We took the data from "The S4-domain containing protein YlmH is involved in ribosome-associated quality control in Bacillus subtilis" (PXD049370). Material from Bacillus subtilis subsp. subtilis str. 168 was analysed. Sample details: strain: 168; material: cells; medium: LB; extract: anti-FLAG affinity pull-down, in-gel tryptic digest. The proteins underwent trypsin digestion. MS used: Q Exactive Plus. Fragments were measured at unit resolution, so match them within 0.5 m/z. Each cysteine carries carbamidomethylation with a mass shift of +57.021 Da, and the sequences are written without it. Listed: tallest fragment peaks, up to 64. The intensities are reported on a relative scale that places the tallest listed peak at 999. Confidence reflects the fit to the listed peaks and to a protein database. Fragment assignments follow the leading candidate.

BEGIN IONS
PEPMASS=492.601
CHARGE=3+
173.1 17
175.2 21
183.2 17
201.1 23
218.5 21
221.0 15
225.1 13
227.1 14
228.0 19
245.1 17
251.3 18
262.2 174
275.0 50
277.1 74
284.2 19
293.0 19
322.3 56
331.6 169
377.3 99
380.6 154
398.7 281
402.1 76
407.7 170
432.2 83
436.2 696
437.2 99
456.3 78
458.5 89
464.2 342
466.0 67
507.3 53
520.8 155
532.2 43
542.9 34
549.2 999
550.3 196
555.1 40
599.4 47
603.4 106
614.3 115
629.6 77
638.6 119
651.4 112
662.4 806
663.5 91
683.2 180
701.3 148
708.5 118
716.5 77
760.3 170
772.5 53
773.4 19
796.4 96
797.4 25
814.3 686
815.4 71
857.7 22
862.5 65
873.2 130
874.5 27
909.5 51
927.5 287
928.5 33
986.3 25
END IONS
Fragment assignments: 175.2 y1 +R, 322.3 y2 +M[+15.9949], 436.2 y3 +N, 549.2 y4 +L, 662.4 y5 +I, 331.6 y5 2+, 862.5 y7 +SI, 432.2 y7 2+, 638.6 y11 2+, 201.1 b2 +IS, 614.3 b6, 701.3 b7 +S, 814.3 b8 +I, 407.7 b8 2+, 927.5 b9 +I, 464.2 b9 2+, 520.8 b10 2+ +L, 651.4 b12 2+ +NM[+15.9949], 532.2 y4-NH3, 796.4 b8-H2O, 398.7 b8-H2O 2+, 909.5 b9-H2O, 437.2 y3 M+1, 550.3 y4 M+1, 663.5 y5 M+1, 797.4 b8-H2O M+1, 815.4 b8 M+1, 928.5 b9 M+1
Leading candidate: ISGDLQSIILNM[+15.9949]R (99%)
Share of listed intensity explained: 73%
Source protein: Chemotaxis protein CheA (cheA, P29072)
Protein positions: 341-353
Species: Bacillus subtilis
Observed mass: 1474.781 Da